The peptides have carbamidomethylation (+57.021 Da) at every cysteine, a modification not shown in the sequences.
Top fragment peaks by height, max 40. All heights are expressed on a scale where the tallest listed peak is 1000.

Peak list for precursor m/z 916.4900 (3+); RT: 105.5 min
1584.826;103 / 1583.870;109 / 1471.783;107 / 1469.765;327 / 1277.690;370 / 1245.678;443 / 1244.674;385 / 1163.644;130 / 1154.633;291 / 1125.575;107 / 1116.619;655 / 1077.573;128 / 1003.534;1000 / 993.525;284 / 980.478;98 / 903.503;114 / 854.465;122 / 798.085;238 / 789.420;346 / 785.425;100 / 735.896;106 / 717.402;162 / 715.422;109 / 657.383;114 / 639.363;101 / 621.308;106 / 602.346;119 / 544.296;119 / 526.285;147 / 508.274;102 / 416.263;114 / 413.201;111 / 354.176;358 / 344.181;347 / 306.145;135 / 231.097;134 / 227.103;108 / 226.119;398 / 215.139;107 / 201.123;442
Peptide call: TVTELILQHQNPQ[Deamidated]QLSSNLWAAVR
Estimated confidence: tentative
Competing matches: TVTELILQHQNPQQ[Deamidated]LSSNLWAAVR (speculative); TVTELILQHQNPQQLSSNLWAAVR at M+1 (speculative)
Species: Homo sapiens
Neutral mass: 2746.448 Da
Marked peaks (best match): 201.123 = b2, 227.103 = int. PQ[Deamidated], 231.097 = int. TE, 344.181 = int. TEL, 413.201 = b4-18, 416.263 = y4, 526.285 = b5-18, 544.296 = b5, 602.346 = y5, 657.383 = b6, 715.422 = y6, 735.896 = y13(2+), 1003.534 = y9, 1116.619 = y10, 1163.644 = b10, 1244.674 = y11, 1245.678 = y11 iso1, 1277.690 = b11, 1584.826 = y14

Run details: Species: Homo sapiens. Recorded for this sample: material: cultured cells; fraction: HILIC fraction 13. Proteins were proteolysed with trypsin. The experiment used HCD for fragmentation.